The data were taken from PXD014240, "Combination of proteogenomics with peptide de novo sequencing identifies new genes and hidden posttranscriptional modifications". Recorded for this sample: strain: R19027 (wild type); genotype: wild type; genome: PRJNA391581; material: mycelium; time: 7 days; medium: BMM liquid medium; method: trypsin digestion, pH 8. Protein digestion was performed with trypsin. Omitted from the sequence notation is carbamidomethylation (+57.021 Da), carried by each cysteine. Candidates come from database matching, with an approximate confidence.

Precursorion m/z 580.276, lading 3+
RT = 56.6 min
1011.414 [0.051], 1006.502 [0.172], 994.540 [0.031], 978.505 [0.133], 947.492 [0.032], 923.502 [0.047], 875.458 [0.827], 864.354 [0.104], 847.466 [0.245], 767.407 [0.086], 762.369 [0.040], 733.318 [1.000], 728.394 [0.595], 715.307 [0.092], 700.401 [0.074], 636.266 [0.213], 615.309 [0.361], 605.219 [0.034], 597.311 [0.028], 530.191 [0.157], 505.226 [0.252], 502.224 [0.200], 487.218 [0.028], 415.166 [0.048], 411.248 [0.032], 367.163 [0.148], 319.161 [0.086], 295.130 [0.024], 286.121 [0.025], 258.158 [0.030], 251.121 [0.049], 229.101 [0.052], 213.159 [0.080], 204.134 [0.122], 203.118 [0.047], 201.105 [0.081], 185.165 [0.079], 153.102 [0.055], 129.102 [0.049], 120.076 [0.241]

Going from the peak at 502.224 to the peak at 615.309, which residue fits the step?
Delta = 113.085; match: leucine or isoleucine (L/I) (residue mass 113.084).

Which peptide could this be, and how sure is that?
TREDLIFMPMGEDGK
ID confidence: confident, 99%

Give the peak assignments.
- y7, 733.318
- b7, 875.458
- b6, 728.394
- b5, 615.309
- y5, 505.226
- a7, 847.466
- y6, 636.266
- b4, 502.224
- b8, 1006.502
- int PMGED, 530.191
- y7++, 367.163
- a8, 978.505
- y2, 204.134
- y8, 864.354
- y7-H2O, 715.307
- y3, 319.161
- int MP-CO, 201.105
- a6, 700.401
- int MP, 229.101
- y1-H2O, 129.102
- int PMGE, 415.166
- b2, 258.158
- y5-H2O, 487.218
- int PMG, 286.121
Probable co-eluting peptide: LVVFGAGTAGVGIADHVR, charge 3, m/z 580.33; its peaks: b2 213.159, y3 411.248, y5 597.311, y9 923.502, y10 994.540